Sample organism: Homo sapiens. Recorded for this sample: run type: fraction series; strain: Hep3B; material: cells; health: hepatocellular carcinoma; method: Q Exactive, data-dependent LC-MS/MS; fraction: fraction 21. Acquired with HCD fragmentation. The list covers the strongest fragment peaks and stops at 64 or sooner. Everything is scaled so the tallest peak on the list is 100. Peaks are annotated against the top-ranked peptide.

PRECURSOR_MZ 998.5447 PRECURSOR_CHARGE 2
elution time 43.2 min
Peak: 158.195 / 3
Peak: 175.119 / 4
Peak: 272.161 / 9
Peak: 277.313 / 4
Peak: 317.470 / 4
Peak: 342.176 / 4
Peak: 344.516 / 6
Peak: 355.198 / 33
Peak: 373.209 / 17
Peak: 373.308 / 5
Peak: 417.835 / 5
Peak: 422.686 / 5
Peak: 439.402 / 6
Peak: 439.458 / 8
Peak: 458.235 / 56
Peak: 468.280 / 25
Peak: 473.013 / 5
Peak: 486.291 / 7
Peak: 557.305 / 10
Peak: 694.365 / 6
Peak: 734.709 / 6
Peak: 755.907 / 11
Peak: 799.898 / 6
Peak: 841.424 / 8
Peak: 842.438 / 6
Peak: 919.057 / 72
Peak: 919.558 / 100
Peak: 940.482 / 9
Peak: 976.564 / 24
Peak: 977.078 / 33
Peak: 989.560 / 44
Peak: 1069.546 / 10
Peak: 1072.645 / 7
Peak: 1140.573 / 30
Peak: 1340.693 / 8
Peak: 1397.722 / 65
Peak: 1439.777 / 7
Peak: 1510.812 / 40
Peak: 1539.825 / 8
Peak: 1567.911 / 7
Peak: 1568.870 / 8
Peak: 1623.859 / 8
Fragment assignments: y1 +R = 175.119, y4 +PEG = 458.235, y5 +V = 557.305, y6 +H = 694.365, y7 +F = 841.424, y9 +EV = 1069.546, y10 +A = 1140.573, y12 +SI = 1340.693, y13 +G = 1397.722, y14 +L = 1510.812, y14^2 = 755.907, y15 +I = 1623.859, b3 +SAL = 272.161, b4 +T = 373.209, b5 +I = 486.291, b14 = 1439.777, b4-H2O = 355.198, b5-H2O = 468.280, prec-H2O^2 = 989.560
Proposed peptide: SALTILGSIAEVFHVPEGR
Est. probability: 99%
PTMs: none; Elemental formula: C90H146N24O27; Calculated mass: 1995.0789 Da; Precursor mass error: -2.0 ppm; Explained intensity: 54%; Order not shown by the fragments: S1-L3, S8-I9, E11-V12, P16-G18